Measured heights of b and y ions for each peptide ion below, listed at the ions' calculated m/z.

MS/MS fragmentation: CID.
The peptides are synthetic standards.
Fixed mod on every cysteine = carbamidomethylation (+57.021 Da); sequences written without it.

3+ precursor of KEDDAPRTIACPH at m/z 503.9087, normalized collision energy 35
#1 peak 156.077 I=6.0 <y1>
#2 peak 207.084 I=2.0 <y3++>
#3 peak 242.602 I=1.0 <y4++>
#4 peak 244.603 I=1.0 <b4++>
#5 peak 253.130 I=9.0 <y2>
#6 peak 258.145 I=1.0 <b2>
#7 peak 373.172 I=9.0 <b3>
#8 peak 406.698 I=3.0 <b7++>
#9 peak 413.160 I=8.0 <y3>
#10 peak 427.719 I=2.0 <y7++>
#11 peak 457.222 I=3.0 <b8++>
#12 peak 476.245 I=21.0 <y8++>
#13 peak 484.197 I=9.0 <y4>
#14 peak 488.199 I=32.0 <b4>
#15 peak 511.764 I=31.0 <y9++>
#16 peak 513.764 I=2.0 <b9++>
#17 peak 549.283 I=4.0 <b10++>
#18 peak 559.236 I=1.0 <b5>
#19 peak 569.277 I=24.0 <y10++>
#20 peak 597.281 I=1.0 <y5>
#21 peak 626.791 I=39.0 <y11++>
#22 peak 629.298 I=12.0 <b11++>
#23 peak 656.289 I=2.0 <b6>
#24 peak 677.825 I=10.0 <b12++>
#25 peak 691.312 I=100.0 <y12++>
#26 peak 698.329 I=2.0 <y6>

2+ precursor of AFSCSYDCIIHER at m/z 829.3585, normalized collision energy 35
#1 peak 304.162 I=16.7 <y2>
#2 peak 306.145 I=1.4 <b3>
#3 peak 441.220 I=55.6 <y3>
#4 peak 471.727 I=4.2 <y7++>
#5 peak 553.208 I=4.2 <b5>
#6 peak 554.305 I=45.8 <y4>
#7 peak 596.774 I=4.2 <y9++>
#8 peak 667.389 I=15.3 <y5>
#9 peak 676.790 I=34.7 <y10++>
#10 peak 677.781 I=9.7 <b11++>
#11 peak 716.271 I=6.9 <b6>
#12 peak 720.306 I=100.0 <y11++>
#13 peak 742.303 I=8.3 <b12++>
#14 peak 793.840 I=22.2 <y12++>
#15 peak 942.446 I=41.7 <y7>
#16 peak 991.328 I=2.8 <b8>
#17 peak 1104.412 I=9.7 <b9>
#18 peak 1105.510 I=34.7 <y8>
#19 peak 1192.542 I=40.3 <y9>
#20 peak 1217.497 I=16.7 <b10>
#21 peak 1352.572 I=8.3 <y10>
#22 peak 1354.555 I=22.2 <b11>
#23 peak 1439.604 I=18.1 <y11>
#24 peak 1483.598 I=11.1 <b12>

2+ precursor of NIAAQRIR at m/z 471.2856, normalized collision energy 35
#1 peak 175.119 I=78.7 <y1>
#2 peak 228.134 I=83.6 <b2>
#3 peak 286.685 I=3.3 <y4++>
#4 peak 288.203 I=37.7 <y2>
#5 peak 299.171 I=82.0 <b3>
#6 peak 322.204 I=11.5 <y5++>
#7 peak 327.688 I=6.6 <b6++>
#8 peak 357.722 I=45.9 <y6++>
#9 peak 370.208 I=19.7 <b4>
#10 peak 384.230 I=8.2 <b7++>
#11 peak 414.264 I=34.4 <y7++>
#12 peak 444.304 I=31.2 <y3>
#13 peak 498.267 I=4.9 <b5>
#14 peak 572.363 I=26.2 <y4>
#15 peak 643.400 I=54.1 <y5>
#16 peak 654.368 I=86.9 <b6>
#17 peak 714.437 I=44.3 <y6>
#18 peak 767.452 I=100.0 <b7>

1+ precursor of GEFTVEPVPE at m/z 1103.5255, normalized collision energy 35
#1 peak 441.234 I=15.0 <y4>
#2 peak 534.256 I=2.0 <b5>
#3 peak 570.277 I=11.0 <y5>
#4 peak 663.298 I=8.0 <b6>
#5 peak 760.351 I=3.0 <b7>
#6 peak 770.393 I=1.0 <y7>
#7 peak 859.420 I=100.0 <b8>
#8 peak 917.461 I=2.0 <y8>
#9 peak 956.472 I=3.0 <b9>

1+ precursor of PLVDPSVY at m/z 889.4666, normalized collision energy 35
#1 peak 281.150 I=3.0 <y2>
#2 peak 310.213 I=4.0 <b3>
#3 peak 368.182 I=2.0 <y3>
#4 peak 425.239 I=74.0 <b4>
#5 peak 465.234 I=59.0 <y4>
#6 peak 522.292 I=3.0 <b5>
#7 peak 580.261 I=14.0 <y5>
#8 peak 609.324 I=14.0 <b6>
#9 peak 679.330 I=3.0 <y6>
#10 peak 708.393 I=100.0 <b7>

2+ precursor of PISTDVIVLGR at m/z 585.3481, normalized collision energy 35
#1 peak 211.144 I=14.0 <b2>
#2 peak 232.140 I=6.0 <y2>
#3 peak 298.176 I=5.0 <b3>
#4 peak 345.224 I=11.0 <y3>
#5 peak 399.224 I=2.0 <b4>
#6 peak 444.293 I=16.0 <y4>
#7 peak 514.251 I=13.0 <b5>
#8 peak 557.377 I=20.0 <y5>
#9 peak 613.319 I=8.0 <b6>
#10 peak 656.445 I=14.0 <y6>
#11 peak 726.403 I=7.0 <b7>
#12 peak 771.472 I=12.0 <y7>
#13 peak 825.472 I=6.0 <b8>
#14 peak 872.520 I=13.0 <y8>
#15 peak 938.556 I=5.0 <b9>
#16 peak 959.552 I=100.0 <y9>
#17 peak 995.577 I=1.0 <b10>
#18 peak 1072.636 I=5.0 <y10>

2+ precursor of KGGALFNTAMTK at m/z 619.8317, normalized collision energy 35
#1 peak 186.124 I=2.0 <b2>
#2 peak 243.145 I=1.0 <b3>
#3 peak 248.160 I=14.0 <y2>
#4 peak 314.182 I=5.0 <b4>
#5 peak 379.201 I=14.0 <y3>
#6 peak 395.216 I=1.0 <b8++>
#7 peak 427.266 I=14.0 <b5>
#8 peak 430.735 I=1.0 <b9++>
#9 peak 450.238 I=7.0 <y4>
#10 peak 496.255 I=1.0 <b10++>
#11 peak 546.779 I=8.0 <b11++>
#12 peak 551.286 I=11.0 <y5>
#13 peak 555.784 I=3.0 <y11++>
#14 peak 574.335 I=12.0 <b6>
#15 peak 665.329 I=21.0 <y6>
#16 peak 688.378 I=4.0 <b7>
#17 peak 789.425 I=5.0 <b8>
#18 peak 812.397 I=42.0 <y7>
#19 peak 860.462 I=26.0 <b9>
#20 peak 925.481 I=25.0 <y8>
#21 peak 991.503 I=44.0 <b10>
#22 peak 996.518 I=5.0 <y9>
#23 peak 1053.540 I=19.0 <y10>
#24 peak 1092.551 I=30.0 <b11>
#25 peak 1110.561 I=100.0 <y11>

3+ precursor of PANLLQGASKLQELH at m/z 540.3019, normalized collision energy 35
#1 peak 156.077 I=8.0 <y1>
#2 peak 169.097 I=4.0 <b2>
#3 peak 199.605 I=1.0 <y3++>
#4 peak 269.161 I=10.0 <y2>
#5 peak 283.140 I=13.0 <b3>
#6 peak 320.177 I=1.0 <y5++>
#7 peak 384.224 I=4.0 <y6++>
#8 peak 396.224 I=13.0 <b4>
#9 peak 398.203 I=5.0 <y3>
#10 peak 427.740 I=8.0 <y7++>
#11 peak 463.259 I=4.0 <y8++>
#12 peak 490.780 I=4.0 <b10++>
#13 peak 491.769 I=13.0 <y9++>
#14 peak 509.308 I=16.0 <b5>
#15 peak 526.262 I=12.0 <y4>
#16 peak 547.322 I=11.0 <b11++>
#17 peak 555.799 I=11.0 <y10++>
#18 peak 611.351 I=6.0 <b12++>
#19 peak 612.341 I=45.0 <y11++>
#20 peak 637.367 I=11.0 <b6>
#21 peak 639.346 I=16.0 <y5>
#22 peak 668.883 I=13.0 <y12++>
#23 peak 675.872 I=13.0 <b13++>
#24 peak 694.388 I=4.0 <b7>
#25 peak 725.904 I=100.0 <y13++>
#26 peak 732.414 I=16.0 <b14++>
#27 peak 761.423 I=50.0 <y14++>
#28 peak 765.425 I=5.0 <b8>
#29 peak 767.441 I=10.0 <y6>
#30 peak 852.457 I=3.0 <b9>
#31 peak 854.473 I=6.0 <y7>
#32 peak 925.510 I=5.0 <y8>
#33 peak 980.552 I=2.0 <b10>
#34 peak 982.532 I=7.0 <y9>
#35 peak 1093.636 I=3.0 <b11>
#36 peak 1110.590 I=1.0 <y10>

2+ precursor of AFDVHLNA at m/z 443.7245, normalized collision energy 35
#1 peak 204.098 I=2.0 <y2>
#2 peak 219.113 I=31.0 <b2>
#3 peak 317.182 I=4.0 <y3>
#4 peak 334.140 I=12.0 <b3>
#5 peak 399.201 I=38.0 <b7++>
#6 peak 408.206 I=55.0 <y7++>
#7 peak 433.208 I=3.0 <b4>
#8 peak 454.241 I=5.0 <y4>
#9 peak 553.309 I=12.0 <y5>
#10 peak 570.267 I=4.0 <b5>
#11 peak 668.336 I=100.0 <y6>
#12 peak 683.351 I=5.0 <b6>
#13 peak 797.394 I=5.0 <b7>
#14 peak 815.405 I=4.0 <y7>

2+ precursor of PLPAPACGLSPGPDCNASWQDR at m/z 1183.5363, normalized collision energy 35
#1 peak 379.234 I=2.0 <b4>
#2 peak 418.204 I=3.0 <y3>
#3 peak 604.284 I=2.0 <y4>
#4 peak 653.267 I=1.0 <y11++>
#5 peak 691.316 I=3.0 <y5>
#6 peak 707.354 I=3.0 <b7>
#7 peak 745.310 I=3.0 <y13++>
#8 peak 762.353 I=3.0 <y6>
#9 peak 764.376 I=1.0 <b8>
#10 peak 830.363 I=2.0 <y15++>
#11 peak 876.396 I=3.0 <y7>
#12 peak 877.460 I=11.0 <b9>
#13 peak 910.378 I=2.0 <y16++>
#14 peak 945.897 I=4.0 <y17++>
#15 peak 964.492 I=15.0 <b10>
#16 peak 994.423 I=42.0 <y18++>
#17 peak 1029.941 I=2.0 <y19++>
#18 peak 1036.427 I=17.0 <y8>
#19 peak 1061.545 I=3.0 <b11>
#20 peak 1078.468 I=100.0 <y20++>
#21 peak 1118.566 I=7.0 <b12>
#22 peak 1135.010 I=10.0 <y21++>
#23 peak 1151.453 I=39.0 <y9>
#24 peak 1248.506 I=3.0 <y10>
#25 peak 1305.528 I=6.0 <y11>
#26 peak 1330.646 I=6.0 <b14>
#27 peak 1402.580 I=42.0 <y12>
#28 peak 1489.612 I=18.0 <y13>
#29 peak 1490.677 I=11.0 <b15>
#30 peak 1602.697 I=1.0 <y14>
#31 peak 1604.720 I=3.0 <b16>
#32 peak 1659.718 I=6.0 <y15>
#33 peak 1819.749 I=4.0 <y16>
#34 peak 1890.786 I=2.0 <y17>
#35 peak 1948.868 I=1.0 <b19>
#36 peak 1987.839 I=9.0 <y18>